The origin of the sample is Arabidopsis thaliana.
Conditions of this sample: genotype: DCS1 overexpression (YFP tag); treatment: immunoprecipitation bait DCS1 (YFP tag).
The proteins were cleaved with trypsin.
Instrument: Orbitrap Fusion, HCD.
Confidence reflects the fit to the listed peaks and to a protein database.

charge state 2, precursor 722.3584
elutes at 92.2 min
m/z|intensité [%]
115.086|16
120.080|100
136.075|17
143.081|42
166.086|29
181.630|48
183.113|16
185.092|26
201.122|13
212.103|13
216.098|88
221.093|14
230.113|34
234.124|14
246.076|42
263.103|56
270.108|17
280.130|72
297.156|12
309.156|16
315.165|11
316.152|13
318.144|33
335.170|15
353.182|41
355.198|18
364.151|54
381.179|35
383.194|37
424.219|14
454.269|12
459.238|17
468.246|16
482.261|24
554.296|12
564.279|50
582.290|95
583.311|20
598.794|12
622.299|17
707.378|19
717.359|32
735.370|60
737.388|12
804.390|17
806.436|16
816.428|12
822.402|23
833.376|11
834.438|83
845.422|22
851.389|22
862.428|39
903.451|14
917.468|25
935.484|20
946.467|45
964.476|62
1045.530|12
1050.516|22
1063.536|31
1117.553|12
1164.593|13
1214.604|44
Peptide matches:
* AASPPGTPDGLVTNF: high, 99%
Mods: none
Observed mass: 1442.702 Da
Peptide ends: one end was not made by the enzyme
Peak identities: 115.086 -> a2, 120.080 -> F immonium, 143.081 -> b2, 166.086 -> y1, 183.113 -> int. VT-18, 185.092 -> int. SP, 201.122 -> int. VT, 212.103 -> b3-18, 216.098 -> int. TN, 230.113 -> b3, 263.103 -> y2-17, 270.108 -> int. PDG, 280.130 -> y2, 297.156 -> int. VTN-18, 309.156 -> b4-18, 315.165 -> int. VTN, 353.182 -> int. ASPP, 364.151 -> y3-17, 381.179 -> y3, 383.194 -> int. PDGL, 424.219 -> b5, 482.261 -> int. PDGLV, 554.296 -> a7, 564.279 -> b7-18, 582.290 -> b7, 583.311 -> int. PDGLVT, 833.376 -> b10-18, 851.389 -> b10, 862.428 -> y8, 946.467 -> b11-18, 964.476 -> b11, 1045.530 -> b12-18, 1063.536 -> b12, 1117.553 -> y11, 1164.593 -> b13, 1214.604 -> y12